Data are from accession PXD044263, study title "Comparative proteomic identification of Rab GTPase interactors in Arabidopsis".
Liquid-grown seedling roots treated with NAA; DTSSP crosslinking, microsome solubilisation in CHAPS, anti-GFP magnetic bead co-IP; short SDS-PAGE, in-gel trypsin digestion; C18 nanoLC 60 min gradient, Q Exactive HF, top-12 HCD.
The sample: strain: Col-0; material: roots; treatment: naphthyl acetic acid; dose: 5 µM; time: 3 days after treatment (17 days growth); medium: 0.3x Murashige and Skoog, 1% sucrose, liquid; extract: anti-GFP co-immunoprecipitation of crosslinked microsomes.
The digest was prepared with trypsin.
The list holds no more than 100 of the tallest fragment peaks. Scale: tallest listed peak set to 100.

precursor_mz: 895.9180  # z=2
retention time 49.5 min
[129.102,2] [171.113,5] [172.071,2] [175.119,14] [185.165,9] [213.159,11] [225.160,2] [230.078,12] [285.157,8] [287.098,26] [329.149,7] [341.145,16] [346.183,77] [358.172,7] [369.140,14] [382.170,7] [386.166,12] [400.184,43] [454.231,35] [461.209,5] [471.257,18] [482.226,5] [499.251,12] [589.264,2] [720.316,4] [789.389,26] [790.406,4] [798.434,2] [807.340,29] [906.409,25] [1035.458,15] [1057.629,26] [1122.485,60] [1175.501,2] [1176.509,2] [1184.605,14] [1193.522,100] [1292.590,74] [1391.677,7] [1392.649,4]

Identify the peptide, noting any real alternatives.
* LGNDVVASEVSMQDGNR - 0.99

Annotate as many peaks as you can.
171.113 b(2)
172.071 internal GN
175.119 y(1)
230.078 internal ND
285.157 b(3)
287.098 internal GND
346.183 y(3)
382.170 b(4)-H2O
386.166 internal GNDV
400.184 b(4)
461.209 y(4)
471.257 a(5)
482.226 b(5)-NH3
499.251 b(5)
589.264 y(5)
720.316 y(6)
807.340 y(7)
906.409 y(8)
1035.458 y(9)
1122.485 y(10)
1175.501 y(11)-H2O
1176.509 y(11)-H2O iso1
1193.522 y(11)
1292.590 y(12)

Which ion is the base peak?
The peak at m/z 1193.522 is the ion y(11), which here means the last 11 residues (ASEVSMQDGNR), charge 1+.

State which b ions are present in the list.
b2, b3, b4 and b5.

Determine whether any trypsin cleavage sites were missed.
Zero.

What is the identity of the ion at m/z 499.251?
m/z 499.251 is due to b(5), that is, the first 5 residues (LGNDV), charge 1+.